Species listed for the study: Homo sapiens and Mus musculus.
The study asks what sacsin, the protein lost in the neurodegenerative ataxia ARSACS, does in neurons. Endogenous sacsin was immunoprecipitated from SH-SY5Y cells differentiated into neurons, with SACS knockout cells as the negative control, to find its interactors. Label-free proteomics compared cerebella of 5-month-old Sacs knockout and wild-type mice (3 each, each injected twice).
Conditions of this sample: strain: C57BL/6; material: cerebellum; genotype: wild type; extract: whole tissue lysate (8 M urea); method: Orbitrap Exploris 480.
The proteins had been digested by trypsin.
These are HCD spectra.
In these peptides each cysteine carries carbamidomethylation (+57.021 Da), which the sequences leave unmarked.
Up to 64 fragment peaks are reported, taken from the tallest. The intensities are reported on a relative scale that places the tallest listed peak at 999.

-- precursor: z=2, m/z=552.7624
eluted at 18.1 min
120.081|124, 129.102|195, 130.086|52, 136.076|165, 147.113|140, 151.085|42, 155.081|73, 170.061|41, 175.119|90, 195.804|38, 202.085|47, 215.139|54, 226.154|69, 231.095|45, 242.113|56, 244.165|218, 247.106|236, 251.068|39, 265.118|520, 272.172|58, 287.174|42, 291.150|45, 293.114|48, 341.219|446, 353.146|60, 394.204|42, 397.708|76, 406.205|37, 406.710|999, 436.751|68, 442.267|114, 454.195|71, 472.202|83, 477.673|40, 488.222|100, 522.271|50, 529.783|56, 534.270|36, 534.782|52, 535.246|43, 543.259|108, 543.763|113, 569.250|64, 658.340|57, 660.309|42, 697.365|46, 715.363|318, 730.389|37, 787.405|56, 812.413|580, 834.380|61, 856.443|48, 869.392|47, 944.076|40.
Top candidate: EYPGSETPPK [high]
PTMs: none; Explained intensity: 67%; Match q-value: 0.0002
Fragment matches:
120.081|124 unassigned, 129.102|195 y(1)-H2O, 130.086|52 y(1)-NH3, 136.076|165 Y immonium, 147.113|140 y(1), 151.085|42 unassigned, 155.081|73 internal PG, 170.061|41 unassigned, 175.119|90 unassigned, 195.804|38 unassigned, 202.085|47 unassigned, 215.139|54 unassigned, 226.154|69 y(2)-H2O, 231.095|45 unassigned, 242.113|56 internal PGS, 244.165|218 y(2), 247.106|236 unassigned, 251.068|39 unassigned, 265.118|520 a(2), 272.172|58 unassigned, 287.174|42 unassigned, 291.150|45 unassigned, 293.114|48 b(2), 341.219|446 y(3), 353.146|60 unassigned, 394.204|42 unassigned, 397.708|76 y(8)-H2O^2+, 406.205|37 unassigned, 406.710|999 y(8)^2+, 436.751|68 unassigned, 442.267|114 y(4), 454.195|71 unassigned, 472.202|83 internal PGSET, 477.673|40 unassigned, 488.222|100 unassigned, 522.271|50 unassigned, 529.783|56 unassigned, 534.270|36 unassigned, 534.782|52 unassigned, 535.246|43 unassigned, 543.259|108 unassigned, 543.763|113 prec-H2O^2+, 569.250|64 unassigned, 658.340|57 y(6), 660.309|42 unassigned, 697.365|46 unassigned, 715.363|318 y(7), 730.389|37 unassigned, 787.405|56 unassigned, 812.413|580 y(8), 834.380|61 unassigned, 856.443|48 unassigned, 869.392|47 unassigned, 944.076|40 unassigned.